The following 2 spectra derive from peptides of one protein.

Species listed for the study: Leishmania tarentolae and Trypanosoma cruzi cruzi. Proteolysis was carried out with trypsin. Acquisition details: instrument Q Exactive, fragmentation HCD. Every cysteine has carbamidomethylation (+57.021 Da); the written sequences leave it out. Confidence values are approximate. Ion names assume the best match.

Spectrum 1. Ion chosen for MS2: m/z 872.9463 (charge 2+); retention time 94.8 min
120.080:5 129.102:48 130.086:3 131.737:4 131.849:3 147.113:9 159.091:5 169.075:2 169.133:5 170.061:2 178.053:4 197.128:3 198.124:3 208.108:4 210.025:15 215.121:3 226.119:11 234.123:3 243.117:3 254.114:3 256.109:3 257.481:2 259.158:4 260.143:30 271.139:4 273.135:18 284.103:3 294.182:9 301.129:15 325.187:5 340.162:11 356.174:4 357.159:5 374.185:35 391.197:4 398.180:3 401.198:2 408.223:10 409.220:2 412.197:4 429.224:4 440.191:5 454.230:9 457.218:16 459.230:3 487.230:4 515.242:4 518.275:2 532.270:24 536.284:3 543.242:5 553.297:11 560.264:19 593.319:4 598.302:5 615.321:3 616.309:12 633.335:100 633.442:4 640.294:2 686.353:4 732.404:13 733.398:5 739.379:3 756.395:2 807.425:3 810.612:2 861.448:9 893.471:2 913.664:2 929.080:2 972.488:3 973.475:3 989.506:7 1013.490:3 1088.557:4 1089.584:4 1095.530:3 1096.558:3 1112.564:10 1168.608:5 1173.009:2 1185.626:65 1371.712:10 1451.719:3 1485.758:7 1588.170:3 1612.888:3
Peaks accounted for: 147.113 is y1 +K | 294.182 is y2 +F | 408.223 is y3 +N | 536.284 is y4 +Q | 633.335 is y5 +P | 732.404 is y6 +V | 861.448 is y7 +E | 989.506 is y8 +Q | 1088.557 is y9 +V | 1185.626 is y10 +P | 593.319 is y10^2 | 1371.712 is y11 +W | 686.353 is y11^2 | 1485.758 is y12 +N | 807.425 is y13^2 +K | 260.143 is b2 +MK | 374.185 is b3 +N | 560.264 is b4 +W | 756.395 is b6 +PV | 1013.490 is b8 +QE | 1112.564 is b9 +V | 1451.719 is b12 +PQN | 129.102 is y1-H2O | 130.086 is y1-NH3 | 391.197 is y3-NH3 | 518.275 is y4-H2O | 616.309 is y5-NH3 | 972.488 is y8-NH3 | 1168.608 is y10-NH3 | 243.117 is b2-NH3 | 356.174 is b3-H2O | 357.159 is b3-NH3 | 543.242 is b4-NH3 | 640.294 is b5-NH3 | 1095.530 is b9-NH3 | 532.270 is a4 | 169.133 is int. PV-CO | 197.128 is int. PV | 198.124 is int. PQ-CO | 226.119 is int. PQ | 273.135 is int. NW-CO | 301.129 is int. NW | 325.187 is int. PVQ | 340.162 is int. PQN | 398.180 is int. NWP | 429.224 is int. KNW | 454.230 is int. PVQE | 487.230 is int. PQNF | 553.297 is int. PVQEV | 120.080 is imm F | 159.091 is imm W
Top hit: MKNWPVQEVPQNFK
ID confidence: 0.99

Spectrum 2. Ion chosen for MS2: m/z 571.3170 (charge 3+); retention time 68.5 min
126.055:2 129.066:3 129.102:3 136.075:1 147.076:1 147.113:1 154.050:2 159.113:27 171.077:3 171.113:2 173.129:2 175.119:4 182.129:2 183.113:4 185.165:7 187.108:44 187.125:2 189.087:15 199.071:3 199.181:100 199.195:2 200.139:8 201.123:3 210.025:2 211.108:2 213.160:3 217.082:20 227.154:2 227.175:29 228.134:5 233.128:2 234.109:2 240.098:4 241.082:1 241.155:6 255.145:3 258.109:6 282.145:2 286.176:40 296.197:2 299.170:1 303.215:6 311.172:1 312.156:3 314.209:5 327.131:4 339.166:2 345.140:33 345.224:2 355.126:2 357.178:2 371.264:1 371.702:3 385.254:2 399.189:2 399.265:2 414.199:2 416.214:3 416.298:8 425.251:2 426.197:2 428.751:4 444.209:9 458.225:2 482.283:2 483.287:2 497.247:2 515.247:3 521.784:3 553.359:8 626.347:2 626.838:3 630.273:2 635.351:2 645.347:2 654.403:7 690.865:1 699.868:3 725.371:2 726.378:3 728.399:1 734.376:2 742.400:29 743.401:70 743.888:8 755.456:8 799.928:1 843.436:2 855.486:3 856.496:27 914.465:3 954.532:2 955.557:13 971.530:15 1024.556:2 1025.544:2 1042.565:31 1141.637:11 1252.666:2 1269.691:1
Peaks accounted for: 147.113 is y1 +K | 303.215 is y2 +R | 416.298 is y3 +L | 553.359 is y4 +H | 654.403 is y5 +T | 755.456 is y6 +T | 856.496 is y7 +T | 428.751 is y7^2 | 971.530 is y8 +D | 1042.565 is y9 +A | 521.784 is y9^2 | 1141.637 is y10 +V | 1269.691 is y11 +Q | 635.351 is y11^2 | 699.868 is y12^2 +E | 743.401 is y13^2 +S | 799.928 is y14^2 +L | 227.175 is b2 +LL | 314.209 is b3 +S | 129.102 is y1-H2O | 399.265 is y3-NH3 | 200.139 is y3-NH3^2 | 1024.556 is y9-H2O | 1025.544 is y9-NH3 | 1252.666 is y11-NH3 | 626.347 is y11-H2O^2 | 626.838 is y11-NH3^2 | 690.865 is y12-H2O^2 | 734.376 is y13-H2O^2 | 296.197 is b3-H2O | 199.181 is a2 | 171.113 is int. VA | 173.129 is int. LS-CO | 183.113 is int. LS-H2O | 189.087 is int. SE-CO | 199.071 is int. SE-H2O | 201.123 is int. LS | 217.082 is int. SE | 228.134 is int. QV | 240.098 is int. EQ-H2O | 258.109 is int. EQ | 299.170 is int. QVA | 327.131 is int. SEQ-H2O | 339.166 is int. EQV-H2O | 345.140 is int. SEQ | 357.178 is int. EQV | 414.199 is int. QVAD | 444.209 is int. SEQV | 458.225 is int. LSEQ
Top hit: LLSEQVADTTTHLRK
ID confidence: 0.99
Likely interfering peptide: SVVIPYHVAR (2+), giving 175.119 is y1 | 187.108 is b2 | 286.176 is b3 | 345.224 is y3 | 482.283 is y4 | 645.347 is y5 | 742.400 is y6 | 855.486 is y7

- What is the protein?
  Uncharacterized protein (LtaPh_3001100, A0A640KMV1, Leishmania tarentolae).

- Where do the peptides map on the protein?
  MKNWPVQEVPQNFK (26-39), LLSEQVADTTTHLRK (178-192).

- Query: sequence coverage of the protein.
  The protein has 240 residues and they cover 29 of them (12%).